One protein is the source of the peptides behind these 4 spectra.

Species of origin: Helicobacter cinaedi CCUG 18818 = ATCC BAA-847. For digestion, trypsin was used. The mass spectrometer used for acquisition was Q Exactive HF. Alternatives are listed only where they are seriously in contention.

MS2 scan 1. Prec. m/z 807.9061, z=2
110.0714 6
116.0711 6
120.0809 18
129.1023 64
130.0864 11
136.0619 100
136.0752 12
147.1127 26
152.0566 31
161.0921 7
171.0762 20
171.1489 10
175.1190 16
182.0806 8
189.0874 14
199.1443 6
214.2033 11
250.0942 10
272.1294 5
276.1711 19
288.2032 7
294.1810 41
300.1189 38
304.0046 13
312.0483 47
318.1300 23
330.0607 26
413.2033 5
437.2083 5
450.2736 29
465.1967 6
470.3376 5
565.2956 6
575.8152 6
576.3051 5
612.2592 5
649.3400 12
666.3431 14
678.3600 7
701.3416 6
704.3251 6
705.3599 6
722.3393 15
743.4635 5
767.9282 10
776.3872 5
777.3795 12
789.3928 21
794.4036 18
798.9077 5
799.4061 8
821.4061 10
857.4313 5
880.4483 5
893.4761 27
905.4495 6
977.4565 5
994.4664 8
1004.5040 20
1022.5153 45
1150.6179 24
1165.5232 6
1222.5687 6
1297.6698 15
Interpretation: STEFKEVQTDGVFK
Match probability: 99%
Explained peaks: immonium F (120.0809), y(1)-H2O (129.1023), y(1)-NH3 (130.0864), y(1) (147.1127), a(2) (161.0921), b(2)-H2O (171.0762), b(2) (189.0874), y(2)-H2O (276.1711), y(2) (294.1810), b(3)-H2O (300.1189), b(3) (318.1300), y(4) (450.2736), b(4) (465.1967), y(5) (565.2956), y(10)++ (575.8152), y(11)++ (649.3400), y(6) (666.3431), b(6)-H2O (704.3251), y(12)-NH3++ (705.3599), b(6) (722.3393), y(7)-H2O (776.3872), y(7)-NH3 (777.3795), y(7) (794.4036), prec-H2O++ (798.9077), prec-NH3++ (799.4061), b(7) (821.4061), y(8) (893.4761), y(9)-H2O (1004.5040), y(9) (1022.5153), y(10) (1150.6179), b(10) (1165.5232), b(11) (1222.5687), y(11) (1297.6698)

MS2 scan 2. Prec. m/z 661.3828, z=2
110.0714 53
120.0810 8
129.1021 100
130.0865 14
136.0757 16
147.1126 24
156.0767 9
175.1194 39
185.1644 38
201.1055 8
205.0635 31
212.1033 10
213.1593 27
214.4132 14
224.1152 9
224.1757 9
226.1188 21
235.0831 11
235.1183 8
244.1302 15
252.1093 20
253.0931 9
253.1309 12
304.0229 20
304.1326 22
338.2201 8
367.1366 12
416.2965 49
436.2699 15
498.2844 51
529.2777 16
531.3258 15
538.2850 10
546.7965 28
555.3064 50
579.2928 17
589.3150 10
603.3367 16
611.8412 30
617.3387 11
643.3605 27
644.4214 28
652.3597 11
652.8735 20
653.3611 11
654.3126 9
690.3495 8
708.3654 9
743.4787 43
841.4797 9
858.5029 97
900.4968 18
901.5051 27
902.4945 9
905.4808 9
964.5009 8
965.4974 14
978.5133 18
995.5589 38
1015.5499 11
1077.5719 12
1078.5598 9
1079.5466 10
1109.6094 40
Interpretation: VLNHDVIDKLR
Match probability: 99%
Explained peaks: immonium H (110.0714), y(1) (175.1194), a(2) (185.1644), b(2) (213.1593), internal NH-CO (224.1152), internal DK (244.1302), internal NH (252.1093), internal HD (253.0931), internal NHD (367.1366), y(3) (416.2965), y(8)++ (498.2844), y(4) (531.3258), y(9)-NH3++ (546.7965), y(9)++ (555.3064), b(5) (579.2928), y(10)-NH3++ (603.3367), y(10)++ (611.8412), prec-NH3++ (652.8735), y(6) (743.4787), y(7)-NH3 (841.4797), y(7) (858.5029), y(8) (995.5589), y(9) (1109.6094)

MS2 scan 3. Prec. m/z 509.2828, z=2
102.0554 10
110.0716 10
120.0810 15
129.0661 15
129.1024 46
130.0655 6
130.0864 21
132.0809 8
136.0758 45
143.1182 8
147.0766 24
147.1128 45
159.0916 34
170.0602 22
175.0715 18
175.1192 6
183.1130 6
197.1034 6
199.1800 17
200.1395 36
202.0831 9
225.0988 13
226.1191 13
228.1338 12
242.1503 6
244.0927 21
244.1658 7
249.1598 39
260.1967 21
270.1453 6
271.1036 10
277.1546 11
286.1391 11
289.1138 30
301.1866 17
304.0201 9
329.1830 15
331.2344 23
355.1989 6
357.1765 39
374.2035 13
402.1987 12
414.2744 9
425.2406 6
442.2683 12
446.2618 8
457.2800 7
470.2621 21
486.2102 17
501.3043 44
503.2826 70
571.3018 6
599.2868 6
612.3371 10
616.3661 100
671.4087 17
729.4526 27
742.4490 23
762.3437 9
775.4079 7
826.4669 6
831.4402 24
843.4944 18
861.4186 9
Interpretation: SSNIIGDALK
Match probability: 99%
Explained peaks: y(1)-H2O (129.1024), y(1)-NH3 (130.0864), a(2) (147.0766), y(1) (147.1128), b(2) (175.0715), internal GDA (244.0927), y(2) (260.1967), b(3)-H2O (271.1036), internal IGD (286.1391), b(3) (289.1138), y(3) (331.2344), internal IGDA (357.1765), a(4) (374.2035), b(4) (402.1987), y(4) (446.2618), y(5) (503.2826), y(6) (616.3661), y(7) (729.4526), y(8)-NH3 (826.4669), y(8) (843.4944)
Looks chimeric with: WC[Carbamidomethyl]GSIIGPK, charge 2, m/z 509.26; its peaks: y(2) (244.1658), y(3) (301.1866), y(4) (414.2744), y(7) (671.4087), y(8) (831.4402)

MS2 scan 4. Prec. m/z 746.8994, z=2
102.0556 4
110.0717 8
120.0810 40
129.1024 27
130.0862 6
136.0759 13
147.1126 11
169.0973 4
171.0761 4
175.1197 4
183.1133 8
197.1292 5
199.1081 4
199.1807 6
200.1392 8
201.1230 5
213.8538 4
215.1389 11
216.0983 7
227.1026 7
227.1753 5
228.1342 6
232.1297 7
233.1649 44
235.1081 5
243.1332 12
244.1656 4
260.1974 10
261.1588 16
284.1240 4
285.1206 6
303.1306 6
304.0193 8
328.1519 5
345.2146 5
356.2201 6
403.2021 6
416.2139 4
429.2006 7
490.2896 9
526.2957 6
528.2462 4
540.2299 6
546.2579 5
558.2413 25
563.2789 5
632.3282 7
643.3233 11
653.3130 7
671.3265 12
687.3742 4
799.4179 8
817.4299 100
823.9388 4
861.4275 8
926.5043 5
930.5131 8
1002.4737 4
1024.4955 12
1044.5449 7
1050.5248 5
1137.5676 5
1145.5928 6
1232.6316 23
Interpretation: IFSTNIPTETEIK
Match probability: 99%
Explained peaks: immonium E (102.0556), immonium F (120.0810), y(1)-H2O (129.1024), y(1)-NH3 (130.0862), y(1) (147.1126), internal PT (199.1081), internal NI-CO (200.1392), internal EI-CO (215.1389), internal TN (216.0983), internal NI (228.1342), a(2) (233.1649), internal FS (235.1081), internal EI (243.1332), y(2) (260.1974), b(2) (261.1588), internal STN-H2O (285.1206), internal STN (303.1306), internal PTE (328.1519), internal STNI (416.2139), y(4) (490.2896), b(5)-NH3 (546.2579), internal PTETE (558.2413), b(5) (563.2789), internal PTETEI (671.3265), y(7)-H2O (799.4179), y(7) (817.4299), y(8) (930.5131), y(9) (1044.5449), y(10) (1145.5928), y(11) (1232.6316)

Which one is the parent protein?
Flagellar hook-associated protein 2 (fliD, A0AAI8QGX7).

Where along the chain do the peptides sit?
VLNHDVIDKLR (15-25), SSNIIGDALK (77-86), IFSTNIPTETEIK (533-545), STEFKEVQTDGVFK (588-601).

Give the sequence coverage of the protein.
7%, that is 48 of 682 residues.